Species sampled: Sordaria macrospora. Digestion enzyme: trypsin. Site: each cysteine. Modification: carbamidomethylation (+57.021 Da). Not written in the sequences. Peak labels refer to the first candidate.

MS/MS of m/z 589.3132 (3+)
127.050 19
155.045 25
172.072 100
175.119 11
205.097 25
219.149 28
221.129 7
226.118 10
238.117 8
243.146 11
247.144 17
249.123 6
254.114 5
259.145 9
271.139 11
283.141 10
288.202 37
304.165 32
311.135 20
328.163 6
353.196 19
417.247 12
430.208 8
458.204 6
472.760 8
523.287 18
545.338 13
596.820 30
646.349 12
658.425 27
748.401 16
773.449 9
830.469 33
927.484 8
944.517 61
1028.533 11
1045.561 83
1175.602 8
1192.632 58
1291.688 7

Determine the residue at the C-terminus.
R, arginine.

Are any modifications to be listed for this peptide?
None to report.

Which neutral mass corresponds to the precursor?
By the relation M = (m/z − 1.00728) × 3, M is 1764.918 Da.

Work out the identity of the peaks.
b2 172.07, y9 1045.56, y8 944.52, y10 1192.63, y2 288.20, y7 830.47, internal-VGF 304.17, y10²⁺ 596.82, internal-FV-CO 219.15, y5 658.43, b2-NH3 155.05, internal-GF 205.10, b4-NH3 311.14, y9²⁺ 523.29, internal-FV 247.14, y13²⁺ 748.40, y4 545.34, y11²⁺ 646.35, y3 417.25, a3 243.15, y1 175.12, y9-NH3 1028.53, b3 271.14, y6 773.45, y10-NH3 1175.60, y8-NH3 927.48, y8²⁺ 472.76, internal-FT-CO 221.13, y11 1291.69, b4 328.16, internal-FT 249.12, b5-NH3 458.20, b3-NH3 254.11

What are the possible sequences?
GNVGFVFTNGDLKEIR
How sure: 99%
Alternative assignments: n/a

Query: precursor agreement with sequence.
Against the calculated m/z of 589.3126, the error is +1.1 ppm.